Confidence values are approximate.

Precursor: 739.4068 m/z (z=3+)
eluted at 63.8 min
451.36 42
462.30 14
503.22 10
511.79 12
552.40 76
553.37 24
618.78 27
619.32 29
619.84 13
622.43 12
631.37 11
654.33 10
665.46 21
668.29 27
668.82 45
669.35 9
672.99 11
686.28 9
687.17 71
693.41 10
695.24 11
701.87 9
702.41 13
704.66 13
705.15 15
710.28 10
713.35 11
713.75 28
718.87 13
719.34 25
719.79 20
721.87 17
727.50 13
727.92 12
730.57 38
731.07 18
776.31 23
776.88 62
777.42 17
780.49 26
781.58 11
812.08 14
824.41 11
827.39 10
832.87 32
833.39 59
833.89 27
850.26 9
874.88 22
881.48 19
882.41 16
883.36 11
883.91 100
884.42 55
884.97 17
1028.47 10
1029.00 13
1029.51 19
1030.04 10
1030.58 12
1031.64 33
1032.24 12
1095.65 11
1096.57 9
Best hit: (+304.21)-ATHYSGTVDVTDLTK(+304.21)
Confidence: very strong, 99%
PTMs: a TMTpro tag on the N-terminus and a TMTpro tag on K15
Precursor error: +0.2 ppm
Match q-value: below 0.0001
From protein: Putative lipoprotein (KY5_4782, A0A291QDC5)
Location: 198-212
Precursor neutral mass: 2215.199 Da
Identified fragments: b_14²⁺ at 883.91 | y_2 at 552.40 | b_12²⁺ at 776.88 | b_13²⁺ at 833.39 | b_10²⁺ at 668.82 | y_1 at 451.36 | b_9²⁺ at 618.78 | y_4 at 780.49 | y_2 13C at 553.37 | y_3 at 665.46 | y_5 at 881.48 | b_11²⁺ at 718.87 | b_7²⁺ at 511.79 | y_4 13C at 781.58 | y_7 at 1095.65 | y_7 13C at 1096.57

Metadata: Sample: Streptomyces formicae. The sample: material: whole-cell biomass; medium: SFM agar; time: 5 days growth. Proteins were cut into peptides with trypsin. Fragmentation by CID; spectra measured on Orbitrap Eclipse. Fragment masses are of low resolution, good to about 0.5 m/z.